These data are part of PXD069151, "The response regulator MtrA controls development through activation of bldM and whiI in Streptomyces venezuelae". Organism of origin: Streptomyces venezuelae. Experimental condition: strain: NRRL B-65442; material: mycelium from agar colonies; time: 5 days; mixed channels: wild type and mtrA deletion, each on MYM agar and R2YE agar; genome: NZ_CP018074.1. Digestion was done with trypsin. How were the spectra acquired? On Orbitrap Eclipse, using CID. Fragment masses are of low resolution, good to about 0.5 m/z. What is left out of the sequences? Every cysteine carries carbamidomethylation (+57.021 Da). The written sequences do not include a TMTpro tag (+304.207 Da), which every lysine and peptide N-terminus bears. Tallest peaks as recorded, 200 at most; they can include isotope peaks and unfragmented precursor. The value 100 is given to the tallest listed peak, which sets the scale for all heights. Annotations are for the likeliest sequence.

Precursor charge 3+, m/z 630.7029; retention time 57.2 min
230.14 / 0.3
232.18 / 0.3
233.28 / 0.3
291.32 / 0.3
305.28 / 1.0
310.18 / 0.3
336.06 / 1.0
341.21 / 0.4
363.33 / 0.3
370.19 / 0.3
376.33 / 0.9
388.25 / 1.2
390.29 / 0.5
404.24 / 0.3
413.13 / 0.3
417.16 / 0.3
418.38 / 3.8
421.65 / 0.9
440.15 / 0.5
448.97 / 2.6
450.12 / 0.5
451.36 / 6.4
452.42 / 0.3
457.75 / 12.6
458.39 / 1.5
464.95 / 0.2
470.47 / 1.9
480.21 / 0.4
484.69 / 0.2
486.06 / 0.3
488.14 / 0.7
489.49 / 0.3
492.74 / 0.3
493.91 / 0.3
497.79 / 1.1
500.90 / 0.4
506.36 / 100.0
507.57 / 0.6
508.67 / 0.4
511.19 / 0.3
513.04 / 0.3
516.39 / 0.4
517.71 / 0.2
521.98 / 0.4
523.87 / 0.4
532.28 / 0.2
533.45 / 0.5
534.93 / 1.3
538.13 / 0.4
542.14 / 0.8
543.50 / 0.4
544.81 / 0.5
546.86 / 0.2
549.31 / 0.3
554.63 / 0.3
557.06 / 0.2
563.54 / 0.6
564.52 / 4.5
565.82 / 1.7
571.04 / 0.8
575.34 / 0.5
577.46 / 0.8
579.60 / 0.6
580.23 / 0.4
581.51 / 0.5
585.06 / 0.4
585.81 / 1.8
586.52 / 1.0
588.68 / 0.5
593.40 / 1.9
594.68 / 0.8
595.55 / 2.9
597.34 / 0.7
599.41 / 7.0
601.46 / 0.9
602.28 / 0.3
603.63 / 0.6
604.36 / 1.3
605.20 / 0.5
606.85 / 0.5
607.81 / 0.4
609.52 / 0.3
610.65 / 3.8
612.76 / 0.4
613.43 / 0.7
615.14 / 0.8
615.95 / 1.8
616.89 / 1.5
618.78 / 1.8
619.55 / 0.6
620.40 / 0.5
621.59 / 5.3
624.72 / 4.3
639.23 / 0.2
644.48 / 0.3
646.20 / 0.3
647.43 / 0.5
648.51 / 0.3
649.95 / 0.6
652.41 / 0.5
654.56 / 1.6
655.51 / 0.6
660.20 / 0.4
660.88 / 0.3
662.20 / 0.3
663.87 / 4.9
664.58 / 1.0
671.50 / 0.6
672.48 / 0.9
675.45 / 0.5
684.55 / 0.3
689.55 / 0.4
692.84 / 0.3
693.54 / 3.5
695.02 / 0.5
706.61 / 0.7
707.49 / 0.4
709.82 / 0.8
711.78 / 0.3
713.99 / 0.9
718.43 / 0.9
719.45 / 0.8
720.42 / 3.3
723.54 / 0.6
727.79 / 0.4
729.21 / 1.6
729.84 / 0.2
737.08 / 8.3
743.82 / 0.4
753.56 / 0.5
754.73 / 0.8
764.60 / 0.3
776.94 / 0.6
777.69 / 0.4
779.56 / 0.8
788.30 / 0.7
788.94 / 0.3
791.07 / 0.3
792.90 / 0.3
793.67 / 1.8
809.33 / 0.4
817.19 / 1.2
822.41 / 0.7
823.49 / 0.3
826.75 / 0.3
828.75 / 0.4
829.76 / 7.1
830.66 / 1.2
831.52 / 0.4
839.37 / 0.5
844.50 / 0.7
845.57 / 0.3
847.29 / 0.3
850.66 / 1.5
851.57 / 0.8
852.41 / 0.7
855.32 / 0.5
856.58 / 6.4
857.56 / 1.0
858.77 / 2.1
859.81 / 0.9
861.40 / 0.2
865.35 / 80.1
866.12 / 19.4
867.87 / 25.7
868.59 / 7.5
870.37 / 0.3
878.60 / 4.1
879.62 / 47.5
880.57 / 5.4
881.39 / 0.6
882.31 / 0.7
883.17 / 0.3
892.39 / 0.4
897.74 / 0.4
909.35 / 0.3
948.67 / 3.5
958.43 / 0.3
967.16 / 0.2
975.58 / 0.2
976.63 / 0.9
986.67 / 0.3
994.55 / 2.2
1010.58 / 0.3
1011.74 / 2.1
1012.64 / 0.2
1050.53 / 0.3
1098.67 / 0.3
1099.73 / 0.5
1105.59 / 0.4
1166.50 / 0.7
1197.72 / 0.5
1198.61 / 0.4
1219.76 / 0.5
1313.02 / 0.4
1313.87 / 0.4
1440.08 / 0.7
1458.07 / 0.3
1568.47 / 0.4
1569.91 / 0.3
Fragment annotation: 451.36 -> y(1), 564.52 -> y(2), 693.54 -> y(3), 879.62 -> y(5), 994.55 -> y(6), 610.65 -> y(8) 2+, 737.08 -> y(10) 2+, 418.38 -> b(1), 448.97 -> b(5) 2+, 1011.74 -> b(6), 506.36 -> b(6) 2+, 599.41 -> b(8) 2+, 663.87 -> b(9) 2+, 720.42 -> b(10) 2+, 878.60 -> b(5)-H2O, 452.42 -> y(1) isotope, 880.57 -> y(5) isotope, 1012.64 -> b(6) isotope
Call: LPRPQN(+0.98)GEELK, probability 99%
PTMs: deamidation on N6; Formula: C71[13C]14H142N18[15N]4O25; Calculated mass: 1889.0868 Da; Mass error: +0.1 ppm; Bonds covered: 7 of 10; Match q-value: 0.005; Measured neutral mass: 1889.087 Da